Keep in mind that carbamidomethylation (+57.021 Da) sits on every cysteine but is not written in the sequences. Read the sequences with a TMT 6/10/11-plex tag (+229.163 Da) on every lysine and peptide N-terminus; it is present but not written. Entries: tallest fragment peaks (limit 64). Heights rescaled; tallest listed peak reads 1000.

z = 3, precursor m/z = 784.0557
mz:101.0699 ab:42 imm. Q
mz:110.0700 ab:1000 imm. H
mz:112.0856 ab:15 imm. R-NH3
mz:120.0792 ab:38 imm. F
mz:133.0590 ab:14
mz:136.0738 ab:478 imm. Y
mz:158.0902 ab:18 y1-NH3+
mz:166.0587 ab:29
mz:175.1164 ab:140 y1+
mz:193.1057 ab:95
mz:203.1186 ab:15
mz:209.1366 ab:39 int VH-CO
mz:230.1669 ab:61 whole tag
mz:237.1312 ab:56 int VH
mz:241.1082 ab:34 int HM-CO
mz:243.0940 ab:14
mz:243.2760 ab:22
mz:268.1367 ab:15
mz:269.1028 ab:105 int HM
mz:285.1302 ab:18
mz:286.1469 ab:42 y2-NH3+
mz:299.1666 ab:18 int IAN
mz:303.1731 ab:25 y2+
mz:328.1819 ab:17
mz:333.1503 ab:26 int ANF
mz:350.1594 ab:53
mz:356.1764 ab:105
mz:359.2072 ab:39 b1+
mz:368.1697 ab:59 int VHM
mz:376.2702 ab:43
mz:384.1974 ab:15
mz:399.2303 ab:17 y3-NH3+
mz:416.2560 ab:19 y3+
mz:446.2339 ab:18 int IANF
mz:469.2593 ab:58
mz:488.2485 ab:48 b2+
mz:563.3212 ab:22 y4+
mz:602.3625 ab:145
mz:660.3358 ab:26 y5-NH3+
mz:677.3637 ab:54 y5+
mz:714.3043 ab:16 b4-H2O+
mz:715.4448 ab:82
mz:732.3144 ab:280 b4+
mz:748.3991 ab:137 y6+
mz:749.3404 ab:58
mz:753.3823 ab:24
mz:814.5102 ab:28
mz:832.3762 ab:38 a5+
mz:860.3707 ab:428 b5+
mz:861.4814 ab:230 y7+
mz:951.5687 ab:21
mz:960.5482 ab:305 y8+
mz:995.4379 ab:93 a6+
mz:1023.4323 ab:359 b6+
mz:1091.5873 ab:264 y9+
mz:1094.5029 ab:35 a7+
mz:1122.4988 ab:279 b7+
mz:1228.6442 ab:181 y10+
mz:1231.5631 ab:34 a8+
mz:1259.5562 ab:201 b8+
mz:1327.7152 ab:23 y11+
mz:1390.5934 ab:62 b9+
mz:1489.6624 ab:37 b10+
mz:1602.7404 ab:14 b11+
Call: EEEDQYVHMVIANFLQR, probability 90%
Bonds covered: 15 of 16 | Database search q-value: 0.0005 | Precursor neutral mass: 2349.145 Da | Stretches of unproven order: E3-D4

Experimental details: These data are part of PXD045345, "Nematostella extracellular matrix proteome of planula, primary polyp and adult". The material is from Nematostella vectensis. The peptides come from proteins digested with trypsin. The instrument was Q Exactive.